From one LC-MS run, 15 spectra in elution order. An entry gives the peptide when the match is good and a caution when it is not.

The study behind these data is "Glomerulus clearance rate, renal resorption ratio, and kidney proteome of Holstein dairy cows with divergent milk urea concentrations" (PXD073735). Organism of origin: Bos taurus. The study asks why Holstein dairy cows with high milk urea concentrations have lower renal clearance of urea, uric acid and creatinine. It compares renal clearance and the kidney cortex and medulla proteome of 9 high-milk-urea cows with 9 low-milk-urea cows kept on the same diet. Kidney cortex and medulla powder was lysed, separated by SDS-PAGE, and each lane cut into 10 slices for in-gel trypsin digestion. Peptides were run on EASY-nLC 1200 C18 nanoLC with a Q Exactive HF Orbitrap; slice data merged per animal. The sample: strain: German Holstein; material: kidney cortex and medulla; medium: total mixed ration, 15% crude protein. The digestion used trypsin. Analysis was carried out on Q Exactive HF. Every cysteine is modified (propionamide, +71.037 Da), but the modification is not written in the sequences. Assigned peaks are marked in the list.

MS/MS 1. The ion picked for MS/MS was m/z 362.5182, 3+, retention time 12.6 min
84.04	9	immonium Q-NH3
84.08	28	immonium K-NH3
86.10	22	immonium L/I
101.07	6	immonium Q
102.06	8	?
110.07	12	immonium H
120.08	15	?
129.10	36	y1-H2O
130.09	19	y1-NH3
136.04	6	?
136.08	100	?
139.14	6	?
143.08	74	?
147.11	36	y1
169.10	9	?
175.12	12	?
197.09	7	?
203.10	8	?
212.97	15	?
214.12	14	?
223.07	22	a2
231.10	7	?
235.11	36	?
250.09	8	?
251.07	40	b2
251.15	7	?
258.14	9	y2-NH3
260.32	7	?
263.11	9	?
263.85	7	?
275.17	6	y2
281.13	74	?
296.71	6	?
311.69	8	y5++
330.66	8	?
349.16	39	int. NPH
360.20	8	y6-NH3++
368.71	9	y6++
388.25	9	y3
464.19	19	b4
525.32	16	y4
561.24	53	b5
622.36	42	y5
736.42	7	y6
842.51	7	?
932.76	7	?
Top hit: SM[+31.9898]VNPHIQK (confidence 0.85)
Calculated mass: 1084.5335 Da
Intensity explained: 50%
Protein's organism: Bos taurus

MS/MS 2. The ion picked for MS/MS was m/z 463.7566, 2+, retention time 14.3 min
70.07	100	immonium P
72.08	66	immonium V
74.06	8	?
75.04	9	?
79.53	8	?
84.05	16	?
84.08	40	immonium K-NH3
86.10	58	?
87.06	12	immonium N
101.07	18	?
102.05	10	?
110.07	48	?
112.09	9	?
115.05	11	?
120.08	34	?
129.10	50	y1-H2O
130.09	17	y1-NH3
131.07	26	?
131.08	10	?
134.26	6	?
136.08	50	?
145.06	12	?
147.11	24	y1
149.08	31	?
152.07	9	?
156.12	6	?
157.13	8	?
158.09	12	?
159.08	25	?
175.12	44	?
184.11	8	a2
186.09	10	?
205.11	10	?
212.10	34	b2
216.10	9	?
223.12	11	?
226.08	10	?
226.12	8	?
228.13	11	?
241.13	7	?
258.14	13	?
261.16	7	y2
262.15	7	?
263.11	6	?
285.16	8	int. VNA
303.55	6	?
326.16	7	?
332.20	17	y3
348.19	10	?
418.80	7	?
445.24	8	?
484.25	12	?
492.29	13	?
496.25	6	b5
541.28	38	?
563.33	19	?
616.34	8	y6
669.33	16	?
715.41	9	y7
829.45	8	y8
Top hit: PNVNAVANK (confidence 0.95)
Calculated mass: 925.4981 Da
Intensity explained: 37%
Protein's organism: Bos taurus

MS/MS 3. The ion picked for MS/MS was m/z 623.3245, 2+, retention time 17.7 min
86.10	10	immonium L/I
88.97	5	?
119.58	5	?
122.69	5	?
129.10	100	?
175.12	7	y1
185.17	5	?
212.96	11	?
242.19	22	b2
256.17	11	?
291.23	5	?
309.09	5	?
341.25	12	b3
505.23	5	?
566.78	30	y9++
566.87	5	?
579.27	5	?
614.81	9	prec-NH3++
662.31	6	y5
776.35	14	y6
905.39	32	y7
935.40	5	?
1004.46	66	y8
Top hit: IKVENTE[+14.0157]ENR (confidence 0.45); IKVENTEE[+14.0157]NR (confidence 0.45)
Protein's organism: Bos taurus

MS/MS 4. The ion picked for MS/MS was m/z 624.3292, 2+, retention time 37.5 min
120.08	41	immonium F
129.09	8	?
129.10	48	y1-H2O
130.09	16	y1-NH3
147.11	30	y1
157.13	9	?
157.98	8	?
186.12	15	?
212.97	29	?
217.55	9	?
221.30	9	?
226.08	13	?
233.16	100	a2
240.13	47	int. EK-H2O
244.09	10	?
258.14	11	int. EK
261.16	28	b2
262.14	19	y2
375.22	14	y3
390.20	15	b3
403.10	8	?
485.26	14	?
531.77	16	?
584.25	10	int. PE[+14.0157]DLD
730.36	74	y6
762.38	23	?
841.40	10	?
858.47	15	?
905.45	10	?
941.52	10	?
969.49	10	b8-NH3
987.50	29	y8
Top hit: FIEKPE[+14.0157]DLDK (confidence 0.75); FIEKPED[+14.0157]LDK (confidence 0.10)
Protein's organism: Bos taurus

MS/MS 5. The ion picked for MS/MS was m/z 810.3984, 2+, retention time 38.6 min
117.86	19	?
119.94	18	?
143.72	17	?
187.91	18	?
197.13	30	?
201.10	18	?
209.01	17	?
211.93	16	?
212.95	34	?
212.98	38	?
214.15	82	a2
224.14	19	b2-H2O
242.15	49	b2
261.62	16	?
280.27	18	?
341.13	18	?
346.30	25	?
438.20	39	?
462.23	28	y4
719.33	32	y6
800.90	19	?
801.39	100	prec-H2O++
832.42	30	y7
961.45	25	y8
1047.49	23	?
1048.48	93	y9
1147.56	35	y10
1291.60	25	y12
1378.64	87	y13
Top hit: QLSSGVSEIQQ[+0.9840]TADR (confidence 0.60); QLSSGVSEIQ[+0.9840]QTADR (confidence 0.35)
Protein's organism: Bos taurus

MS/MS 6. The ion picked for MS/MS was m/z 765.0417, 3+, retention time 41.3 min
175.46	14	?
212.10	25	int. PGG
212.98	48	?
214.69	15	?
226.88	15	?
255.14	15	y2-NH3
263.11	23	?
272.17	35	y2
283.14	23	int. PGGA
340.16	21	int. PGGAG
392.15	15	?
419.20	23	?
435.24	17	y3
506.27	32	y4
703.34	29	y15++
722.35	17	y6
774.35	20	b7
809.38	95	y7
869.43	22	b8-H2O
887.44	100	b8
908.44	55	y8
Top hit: KLQDSDSIPGGAGSAVSSEAYPR picked at isotope +1 (confidence 0.90)
Calculated mass: 2291.1030 Da
Intensity explained: 77%

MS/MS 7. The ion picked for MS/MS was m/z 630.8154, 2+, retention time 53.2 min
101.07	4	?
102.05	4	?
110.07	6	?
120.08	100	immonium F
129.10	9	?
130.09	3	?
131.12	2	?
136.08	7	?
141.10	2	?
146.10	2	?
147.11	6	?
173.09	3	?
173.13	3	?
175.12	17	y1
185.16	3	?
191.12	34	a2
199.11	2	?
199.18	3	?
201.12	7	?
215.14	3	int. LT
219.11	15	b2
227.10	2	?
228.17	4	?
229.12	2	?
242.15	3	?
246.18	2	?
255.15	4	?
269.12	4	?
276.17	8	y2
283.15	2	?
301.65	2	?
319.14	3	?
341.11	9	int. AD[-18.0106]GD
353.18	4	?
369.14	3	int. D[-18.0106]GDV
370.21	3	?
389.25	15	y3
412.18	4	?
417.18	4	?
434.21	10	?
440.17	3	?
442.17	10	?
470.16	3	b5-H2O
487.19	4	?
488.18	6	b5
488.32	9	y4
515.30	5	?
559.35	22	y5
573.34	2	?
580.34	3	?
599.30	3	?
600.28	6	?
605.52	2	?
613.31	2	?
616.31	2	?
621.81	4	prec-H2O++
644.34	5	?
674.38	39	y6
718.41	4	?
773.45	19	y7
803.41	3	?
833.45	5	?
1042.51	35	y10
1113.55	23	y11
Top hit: FAD[-18.0106]GDVDAVLTR (confidence 0.45); FADGD[-18.0106]VDAVLTR (confidence 0.45)
Protein's organism: Bos taurus

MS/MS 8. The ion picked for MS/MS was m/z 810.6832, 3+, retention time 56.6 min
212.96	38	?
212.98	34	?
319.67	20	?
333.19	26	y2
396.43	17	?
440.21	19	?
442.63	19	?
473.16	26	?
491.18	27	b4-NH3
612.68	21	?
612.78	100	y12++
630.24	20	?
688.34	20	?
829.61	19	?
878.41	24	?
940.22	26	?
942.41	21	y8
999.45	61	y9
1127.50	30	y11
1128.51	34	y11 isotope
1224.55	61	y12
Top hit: QYDTYGSAGFDPGAGSSGQSYWK picked at isotope +1 (confidence 0.60)

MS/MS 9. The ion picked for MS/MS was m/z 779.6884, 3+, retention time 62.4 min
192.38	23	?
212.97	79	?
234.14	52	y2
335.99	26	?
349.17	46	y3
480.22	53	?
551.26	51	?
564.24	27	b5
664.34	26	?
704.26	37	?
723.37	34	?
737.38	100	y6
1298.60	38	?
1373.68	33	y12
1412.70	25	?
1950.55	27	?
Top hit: ATNYNPSSESTDYGIFQIN[+0.9840]SK (confidence 0.90)
Calculated mass: 2336.0445 Da
Intensity explained: 38%

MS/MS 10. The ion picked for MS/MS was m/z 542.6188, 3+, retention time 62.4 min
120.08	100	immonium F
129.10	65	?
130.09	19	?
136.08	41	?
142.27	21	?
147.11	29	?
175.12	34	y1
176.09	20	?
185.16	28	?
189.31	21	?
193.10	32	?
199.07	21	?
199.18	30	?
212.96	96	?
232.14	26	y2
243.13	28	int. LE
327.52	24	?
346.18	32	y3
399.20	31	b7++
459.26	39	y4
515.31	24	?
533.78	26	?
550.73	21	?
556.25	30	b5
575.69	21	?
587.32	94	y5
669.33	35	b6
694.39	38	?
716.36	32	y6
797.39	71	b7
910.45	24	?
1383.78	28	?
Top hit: N[+0.9840]GVHFLQLEQINGR (confidence 0.95)
Calculated mass: 1624.8322 Da
Intensity explained: 47%
Protein's organism: Bos taurus

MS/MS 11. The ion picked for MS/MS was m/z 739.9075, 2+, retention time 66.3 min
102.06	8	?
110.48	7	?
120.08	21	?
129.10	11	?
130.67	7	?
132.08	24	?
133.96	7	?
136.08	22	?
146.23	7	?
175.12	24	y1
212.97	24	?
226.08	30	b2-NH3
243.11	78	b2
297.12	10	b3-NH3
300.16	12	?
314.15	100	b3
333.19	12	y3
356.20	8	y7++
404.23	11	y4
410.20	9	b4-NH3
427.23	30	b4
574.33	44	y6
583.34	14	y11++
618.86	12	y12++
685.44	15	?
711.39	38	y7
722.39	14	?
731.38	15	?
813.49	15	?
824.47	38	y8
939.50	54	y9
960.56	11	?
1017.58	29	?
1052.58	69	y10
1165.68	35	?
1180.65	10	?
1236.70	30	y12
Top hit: NQALLDLHGLASAR (confidence 0.99)
Calculated mass: 1477.8001 Da
Intensity explained: 68%
Specificity: one end was not made by the enzyme

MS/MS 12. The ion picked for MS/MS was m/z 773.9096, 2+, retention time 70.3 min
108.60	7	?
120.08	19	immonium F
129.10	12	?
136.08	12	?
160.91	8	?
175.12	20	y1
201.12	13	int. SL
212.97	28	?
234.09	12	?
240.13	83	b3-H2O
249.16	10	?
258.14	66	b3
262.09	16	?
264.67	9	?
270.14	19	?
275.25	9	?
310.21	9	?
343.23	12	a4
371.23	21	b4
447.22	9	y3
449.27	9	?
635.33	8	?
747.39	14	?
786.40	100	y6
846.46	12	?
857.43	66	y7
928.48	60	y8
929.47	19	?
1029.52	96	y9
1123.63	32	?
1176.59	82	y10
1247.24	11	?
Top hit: GSLLFTAAPLEE[+14.0157]ER (confidence 0.45); GSLLFTAAPLEEE[+14.0157]R (confidence 0.45)
Protein's organism: Bos taurus

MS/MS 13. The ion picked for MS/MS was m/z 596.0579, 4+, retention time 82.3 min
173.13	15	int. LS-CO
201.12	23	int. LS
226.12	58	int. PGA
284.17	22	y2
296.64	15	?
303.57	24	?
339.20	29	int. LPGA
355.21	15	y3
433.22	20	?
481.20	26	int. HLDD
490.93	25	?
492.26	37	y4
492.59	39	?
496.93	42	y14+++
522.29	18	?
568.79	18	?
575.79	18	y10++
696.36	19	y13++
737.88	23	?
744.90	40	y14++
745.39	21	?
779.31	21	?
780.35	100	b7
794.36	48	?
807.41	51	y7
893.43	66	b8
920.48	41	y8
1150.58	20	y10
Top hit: AVEHLDDLPGALSE[+14.0157]LSDLHAHK (confidence 0.40)

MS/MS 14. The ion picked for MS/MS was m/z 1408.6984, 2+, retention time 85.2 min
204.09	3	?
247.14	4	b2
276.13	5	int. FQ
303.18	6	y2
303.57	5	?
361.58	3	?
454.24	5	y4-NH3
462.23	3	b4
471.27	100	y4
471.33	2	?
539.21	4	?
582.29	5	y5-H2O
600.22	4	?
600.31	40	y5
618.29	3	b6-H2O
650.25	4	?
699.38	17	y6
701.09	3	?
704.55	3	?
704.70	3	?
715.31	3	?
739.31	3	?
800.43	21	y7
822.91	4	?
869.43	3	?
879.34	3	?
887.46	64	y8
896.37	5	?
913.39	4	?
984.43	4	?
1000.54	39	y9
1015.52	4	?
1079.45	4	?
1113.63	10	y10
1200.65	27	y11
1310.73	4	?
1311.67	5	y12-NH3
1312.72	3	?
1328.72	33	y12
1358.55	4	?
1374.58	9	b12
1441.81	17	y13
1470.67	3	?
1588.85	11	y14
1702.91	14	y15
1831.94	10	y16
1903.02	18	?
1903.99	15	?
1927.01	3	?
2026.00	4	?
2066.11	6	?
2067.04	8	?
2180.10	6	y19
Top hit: VFQSSSNYAENFIQSIISTVEPAQR picked at isotope +1 (confidence 0.99)
Calculated mass: 2814.3824 Da
Intensity explained: 77%
Protein's organism: Bos taurus

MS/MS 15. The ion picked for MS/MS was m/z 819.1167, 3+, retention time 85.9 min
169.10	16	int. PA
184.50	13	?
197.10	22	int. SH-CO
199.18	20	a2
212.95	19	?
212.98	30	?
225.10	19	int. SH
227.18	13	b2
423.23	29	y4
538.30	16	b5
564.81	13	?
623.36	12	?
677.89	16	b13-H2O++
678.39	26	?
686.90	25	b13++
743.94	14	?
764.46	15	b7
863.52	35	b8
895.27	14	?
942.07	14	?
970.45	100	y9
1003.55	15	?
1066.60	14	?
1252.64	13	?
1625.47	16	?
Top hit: LLSHSLLVTLASHLPSDFTPAVH (confidence 0.90)
Calculated mass: 2454.3271 Da
Intensity explained: 60%
Specificity: one end was not made by the enzyme